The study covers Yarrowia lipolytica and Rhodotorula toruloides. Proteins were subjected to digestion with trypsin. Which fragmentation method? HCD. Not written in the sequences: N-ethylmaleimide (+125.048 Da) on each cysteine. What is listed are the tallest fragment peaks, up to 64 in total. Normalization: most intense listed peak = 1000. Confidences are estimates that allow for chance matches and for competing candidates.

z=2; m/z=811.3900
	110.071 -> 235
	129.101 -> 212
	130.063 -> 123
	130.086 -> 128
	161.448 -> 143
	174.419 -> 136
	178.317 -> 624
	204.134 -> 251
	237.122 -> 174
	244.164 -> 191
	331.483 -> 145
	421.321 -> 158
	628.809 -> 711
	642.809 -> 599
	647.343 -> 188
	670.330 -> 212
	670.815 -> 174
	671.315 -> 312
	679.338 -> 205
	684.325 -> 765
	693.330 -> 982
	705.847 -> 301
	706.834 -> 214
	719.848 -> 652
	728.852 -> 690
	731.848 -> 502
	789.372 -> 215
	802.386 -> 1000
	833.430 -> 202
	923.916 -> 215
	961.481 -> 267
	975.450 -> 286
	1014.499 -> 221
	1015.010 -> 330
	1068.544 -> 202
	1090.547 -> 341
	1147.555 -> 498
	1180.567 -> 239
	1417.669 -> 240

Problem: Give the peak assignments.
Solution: 110.071 H immonium, 237.122 y2, 642.809 b10(2+), 647.343 b5, 684.325 b11-H2O(2+), 693.330 b11(2+), 719.848 b12-H2O(2+), 728.852 b12(2+), 802.386 precursor-H2O(2+), 833.430 b6, 961.481 b7, 975.450 y8, 1090.547 b8, 1147.555 b9

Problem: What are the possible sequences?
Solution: TREFLWQEGHTAF, very high, 99%

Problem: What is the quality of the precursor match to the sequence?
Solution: -1.9 ppm, based on a calculated m/z of 811.3915.

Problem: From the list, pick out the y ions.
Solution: y2 and y8.